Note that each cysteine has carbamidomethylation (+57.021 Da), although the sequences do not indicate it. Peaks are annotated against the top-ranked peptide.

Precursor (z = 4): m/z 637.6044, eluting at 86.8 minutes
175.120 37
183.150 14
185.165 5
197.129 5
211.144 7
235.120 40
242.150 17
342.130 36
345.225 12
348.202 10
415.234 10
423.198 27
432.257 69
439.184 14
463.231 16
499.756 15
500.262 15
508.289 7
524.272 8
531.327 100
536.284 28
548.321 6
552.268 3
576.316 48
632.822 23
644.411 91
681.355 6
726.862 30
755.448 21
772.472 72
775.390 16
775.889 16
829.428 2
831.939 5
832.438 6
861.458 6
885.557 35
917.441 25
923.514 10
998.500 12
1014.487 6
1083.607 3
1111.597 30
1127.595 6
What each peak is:
y1	175.12
int. IP-28	183.15
int. IP	211.14
int. PH	235.12
int. LQ	242.15
int. PED	342.13
y3	345.23
int. PHI	348.20
y4-17	415.23
b4	423.20
y4	432.26
int. PEDP	439.18
int. PEVH	463.23
b9^2+	499.76
b9^2+ iso1	500.26
a5	508.29
y5	531.33
b5	536.28
int. PEDPI	552.27
int. PEVHI	576.32
y6	644.41
b13^2+	726.86
y7-17	755.45
y7	772.47
b14^2+	775.39
b14^2+ iso1	775.89
b15^2+	831.94
b15^2+ iso1	832.44
b8	861.46
y8	885.56
b9	998.50
b10	1111.60
Proposed peptide: STPHIPEVHIPEDPILQLVSGLR (near certain, 99%)
Calculated monoisotopic mass: 2546.3857 Da
Intensity explained: 89%
Bonds covered: 14 of 22
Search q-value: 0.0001

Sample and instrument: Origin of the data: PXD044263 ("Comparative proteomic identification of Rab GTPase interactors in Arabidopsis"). This sample is of Arabidopsis thaliana origin. Sample conditions: strain: Col-0; material: roots; treatment: naphthyl acetic acid; dose: 5 µM; time: 3 days after treatment (17 days growth); medium: 0.3x Murashige and Skoog, 1% sucrose, liquid; extract: anti-GFP co-immunoprecipitation of crosslinked microsomes. enzyme=trypsin. The peptides were measured on Q Exactive.